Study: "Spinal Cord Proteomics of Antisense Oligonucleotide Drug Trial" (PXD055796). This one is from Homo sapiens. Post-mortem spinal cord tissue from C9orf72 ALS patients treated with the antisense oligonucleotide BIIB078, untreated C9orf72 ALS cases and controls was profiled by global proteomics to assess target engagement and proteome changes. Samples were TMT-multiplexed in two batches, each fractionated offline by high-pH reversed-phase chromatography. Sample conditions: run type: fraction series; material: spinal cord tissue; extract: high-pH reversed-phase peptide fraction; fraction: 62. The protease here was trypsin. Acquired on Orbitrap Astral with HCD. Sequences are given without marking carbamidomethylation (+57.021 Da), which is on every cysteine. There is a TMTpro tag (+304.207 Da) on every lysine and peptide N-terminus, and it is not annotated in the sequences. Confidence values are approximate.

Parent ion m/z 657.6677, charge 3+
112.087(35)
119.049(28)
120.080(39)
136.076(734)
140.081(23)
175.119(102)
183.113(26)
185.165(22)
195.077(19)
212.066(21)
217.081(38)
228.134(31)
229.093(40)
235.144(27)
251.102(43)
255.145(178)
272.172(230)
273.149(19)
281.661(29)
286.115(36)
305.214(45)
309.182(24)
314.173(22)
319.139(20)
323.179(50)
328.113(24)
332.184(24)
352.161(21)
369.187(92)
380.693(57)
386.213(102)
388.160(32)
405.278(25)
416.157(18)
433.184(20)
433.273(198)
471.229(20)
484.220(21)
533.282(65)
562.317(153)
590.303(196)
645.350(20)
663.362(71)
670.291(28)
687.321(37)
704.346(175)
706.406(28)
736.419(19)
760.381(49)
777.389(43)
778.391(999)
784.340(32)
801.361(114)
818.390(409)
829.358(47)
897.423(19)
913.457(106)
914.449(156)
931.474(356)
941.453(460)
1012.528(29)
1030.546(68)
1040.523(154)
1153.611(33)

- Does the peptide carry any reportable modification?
  No modification to report.

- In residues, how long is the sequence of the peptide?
  14 residues long.

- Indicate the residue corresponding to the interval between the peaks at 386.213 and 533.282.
  The peaks are 147.069 apart, matching phenylalanine (F) with residue mass 147.068.

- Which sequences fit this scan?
  QETDYVLNNGFNPR
Confidence: 0.99

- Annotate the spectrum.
  b4 778.391, imm. Y 136.076, b5 941.453, y7 818.390, y8 931.474, y2 272.172, b1 433.273, y5 590.303, y2-NH3 255.145, y6 704.346, y8-NH3 914.449, b6 1040.523, b2 562.317, y7-NH3 801.361, a5 913.457, y1 175.119, y3 386.213, y3-NH3 369.187, b3 663.362, y9 1030.546, y4 533.282, b4-H2O 760.381, intact tag 305.214, internal-NN 229.093, imm. F 120.080, internal-TD 217.081, y6-NH3 687.321, internal-NNG 286.115, imm. R-NH3 112.087, b7 1153.611, internal-LN 228.134, a6 1012.528, a1 405.278, internal-NGF 319.139, internal-NNGF 433.184, b3-H2O 645.350

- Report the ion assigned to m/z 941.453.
  That's b5 at m/z 941.453, in other words the first 5 residues (QETDY), charge 1+.

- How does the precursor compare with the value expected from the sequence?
  A theoretical m/z of 657.6679 puts the error at -0.3 ppm.

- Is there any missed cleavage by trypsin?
  No missed cleavages.

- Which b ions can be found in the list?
  b1, b2, b3, b4, b5, b6 and b7.